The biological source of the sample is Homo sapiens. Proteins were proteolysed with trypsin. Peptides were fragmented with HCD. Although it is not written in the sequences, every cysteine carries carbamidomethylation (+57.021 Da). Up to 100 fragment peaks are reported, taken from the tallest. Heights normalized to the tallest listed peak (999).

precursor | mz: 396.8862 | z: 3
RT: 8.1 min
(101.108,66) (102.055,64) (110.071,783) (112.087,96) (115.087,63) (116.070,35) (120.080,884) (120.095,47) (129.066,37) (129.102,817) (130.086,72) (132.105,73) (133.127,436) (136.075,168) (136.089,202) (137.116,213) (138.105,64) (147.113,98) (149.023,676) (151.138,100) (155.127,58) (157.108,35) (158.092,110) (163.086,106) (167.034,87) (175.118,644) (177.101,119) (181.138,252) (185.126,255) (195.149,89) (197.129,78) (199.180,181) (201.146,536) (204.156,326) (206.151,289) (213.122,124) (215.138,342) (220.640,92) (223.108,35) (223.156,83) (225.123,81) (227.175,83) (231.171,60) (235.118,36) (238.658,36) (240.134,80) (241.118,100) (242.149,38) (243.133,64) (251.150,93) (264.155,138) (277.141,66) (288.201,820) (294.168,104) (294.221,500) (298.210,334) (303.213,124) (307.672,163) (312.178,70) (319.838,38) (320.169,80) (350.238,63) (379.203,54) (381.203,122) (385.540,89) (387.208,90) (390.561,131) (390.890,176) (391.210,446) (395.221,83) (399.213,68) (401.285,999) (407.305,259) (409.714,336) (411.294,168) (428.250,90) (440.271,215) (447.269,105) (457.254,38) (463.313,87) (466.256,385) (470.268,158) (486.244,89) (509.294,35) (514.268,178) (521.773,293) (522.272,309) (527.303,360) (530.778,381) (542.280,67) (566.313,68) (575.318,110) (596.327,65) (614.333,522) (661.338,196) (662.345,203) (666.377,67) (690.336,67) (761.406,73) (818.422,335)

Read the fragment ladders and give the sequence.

Charge 3+ and m/z 396.8862 put the neutral mass of the precursor at 1187.637 Da.

Series: y; read from: C-terminus; start: water plus a proton (19.018):
y1 147.113: +128.095 = K
y2 303.213: +156.100 = R
y3 440.271: +137.058 = H
y4 527.303: +87.032 = S
y5 614.333: +87.030 = S
y6 761.406: +147.073 = F
y7 818.422: +57.016 = G
Between the last y ion and the whole peptide (MH+): 370.22 = a gap (residues unknown)

The b-ion series, read from the N-terminus, with a start of 1.007 (one proton):
b ion 428.250: +427.243 = a gap (residues unknown)
b ion 575.318: +147.068 = F
b ion 662.345: +87.027 = S

These singly charged ions give only part of the sequence: [370.22 Da]GFSSHRK.

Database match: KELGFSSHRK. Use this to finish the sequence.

370.22: KEL, 370.222 by calculation
The whole peptide comes to 1187.641 Da, against 1187.637 measured.

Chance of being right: 0.99
Matched peaks:
y1 +K: 147.113
y2 +R: 303.213
y3 +H: 440.271
y3^2: 220.640
y4 +S: 527.303
y4^2: 264.155
y5 +S: 614.333
y5^2: 307.672
y6 +F: 761.406
y6^2: 381.203
y7 +G: 818.422
y7^2: 409.714
y8^2 +L: 466.256
y9^2 +E: 530.778
b4: 428.250
b5 +F: 575.318
b6 +S: 662.345
b9^2 +SHR: 521.773
y1-H2O: 129.102
y1-NH3: 130.086
y4-H2O: 509.294
y5-H2O: 596.327
y8-H2O^2: 457.254
y9-NH3^2: 522.272
b2-H2O: 240.134
b2-NH3: 241.118
a1: 101.108
precursor-NH3^3: 391.210
immonium E: 102.055
immonium H: 110.071
immonium R-NH3: 112.087
immonium F: 120.080